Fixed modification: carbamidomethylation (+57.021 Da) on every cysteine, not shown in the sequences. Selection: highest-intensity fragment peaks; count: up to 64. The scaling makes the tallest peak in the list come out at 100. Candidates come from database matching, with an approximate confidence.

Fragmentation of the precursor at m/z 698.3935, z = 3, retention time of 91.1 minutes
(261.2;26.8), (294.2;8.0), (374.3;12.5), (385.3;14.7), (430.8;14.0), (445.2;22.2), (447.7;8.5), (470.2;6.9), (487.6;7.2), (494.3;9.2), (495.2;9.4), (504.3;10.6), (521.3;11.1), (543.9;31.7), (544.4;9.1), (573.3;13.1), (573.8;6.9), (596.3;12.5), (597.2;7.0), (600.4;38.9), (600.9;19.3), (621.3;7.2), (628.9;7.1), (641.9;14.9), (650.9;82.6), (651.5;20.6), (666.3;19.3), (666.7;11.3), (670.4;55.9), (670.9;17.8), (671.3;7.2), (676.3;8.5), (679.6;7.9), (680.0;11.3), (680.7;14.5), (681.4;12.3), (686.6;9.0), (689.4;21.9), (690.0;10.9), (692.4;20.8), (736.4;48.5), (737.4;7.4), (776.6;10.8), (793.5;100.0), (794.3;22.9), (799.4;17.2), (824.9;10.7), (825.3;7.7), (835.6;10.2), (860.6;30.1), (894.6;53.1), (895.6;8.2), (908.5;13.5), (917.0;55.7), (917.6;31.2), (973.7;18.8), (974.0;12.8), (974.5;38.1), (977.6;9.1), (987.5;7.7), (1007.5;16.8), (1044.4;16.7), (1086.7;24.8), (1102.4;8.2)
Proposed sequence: VIQHVDAPIILTGYQALNK
Confidence: very high
Other candidates: -
Modified residues: none
Calculated mass: 2092.1681 Da
Precursor error: -4.5 ppm
Matched intensity: 65%
Backbone bonds with an ion: 13 of 18
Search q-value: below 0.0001
From protein: Acetyl-CoA carboxylase (AB1Y20_000719, A0AB34K683)
Residues: 1730-1748
Organism: Prymnesium parvum
Neutral mass: 2092.159 Da
Order not fixed by the main ion series: V1-D6
Peak identities: {"y_2": 261.2, "y_3": 374.3, "b_8^2": 430.8, "y_4": 445.2, "y_8^2": 447.7, "b_9^2": 487.6, "y_9^2": 504.3, "b_10^2": 543.9, "y_5": 573.3, "b_11^2": 600.4, "b_12^2": 650.9, "y_12^2": 666.3, "b_13-H2O^2": 670.4, "b_13^2": 679.6, "b_6": 692.4, "y_6": 736.4, "y_6 13C": 737.4, "y_7": 793.5, "y_7 13C": 794.3, "b_15^2": 824.9, "b_8 or b_16^2": 860.6, "y_8": 894.6, "y_8 13C": 895.6, "b_17^2": 917.0, "b_9": 973.7, "b_18^2": 974.5, "y_9": 1007.5, "b_10": 1086.7}

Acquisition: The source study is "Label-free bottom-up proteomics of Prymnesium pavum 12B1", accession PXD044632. The sample derives from Prymnesium parvum. Recorded for this sample: strain: 12B1; material: lyophilized cell pellet; extract: tryptic peptides (urea/SDS lysate). The enzyme used for digestion was trypsin. Spectra were recorded on Orbitrap Fusion using CID fragmentation. Fragment m/z values are accurate only to about 0.5.